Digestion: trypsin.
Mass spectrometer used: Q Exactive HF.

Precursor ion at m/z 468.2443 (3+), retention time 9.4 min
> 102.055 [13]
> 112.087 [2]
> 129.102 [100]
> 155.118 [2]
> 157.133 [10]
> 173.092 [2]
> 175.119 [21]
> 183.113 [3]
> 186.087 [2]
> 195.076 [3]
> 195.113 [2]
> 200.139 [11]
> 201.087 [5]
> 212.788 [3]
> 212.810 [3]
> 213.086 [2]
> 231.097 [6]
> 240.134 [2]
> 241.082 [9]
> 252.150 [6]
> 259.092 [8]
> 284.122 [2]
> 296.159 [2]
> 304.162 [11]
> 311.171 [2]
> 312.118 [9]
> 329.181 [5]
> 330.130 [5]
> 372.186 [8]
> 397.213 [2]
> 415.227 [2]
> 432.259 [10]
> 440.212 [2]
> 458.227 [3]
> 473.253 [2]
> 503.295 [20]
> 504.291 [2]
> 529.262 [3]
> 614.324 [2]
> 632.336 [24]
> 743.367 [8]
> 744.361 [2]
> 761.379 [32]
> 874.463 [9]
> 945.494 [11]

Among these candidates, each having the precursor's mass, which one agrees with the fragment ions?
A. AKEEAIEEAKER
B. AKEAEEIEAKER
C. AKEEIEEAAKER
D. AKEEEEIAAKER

A
The number of matched b and y ions is 14 for A, 10 for B, 10 for C and 10 for D.

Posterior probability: 99%
Peak identities: 175.119 y1, 304.162 y2, 432.259 y3, 503.295 y4, 252.150 y4++, 632.336 y5, 761.379 y6, 874.463 y7, 945.494 y8, 473.253 y8++, 200.139 b2, 329.181 b3, 458.227 b4, 529.262 b5, 415.227 y3-NH3, 614.324 y5-H2O, 743.367 y6-H2O, 744.361 y6-NH3, 372.186 y6-H2O++, 183.113 b2-NH3, 311.171 b3-H2O, 440.212 b4-H2O, 173.092 internal-EA-CO, 201.087 internal-EA, 231.097 internal-EE-CO, 241.082 internal-EE-H2O, 259.092 internal-EE, 312.118 internal-EEA-H2O, 330.130 internal-EEA, 102.055 Imm-E, 112.087 Imm-R-NH3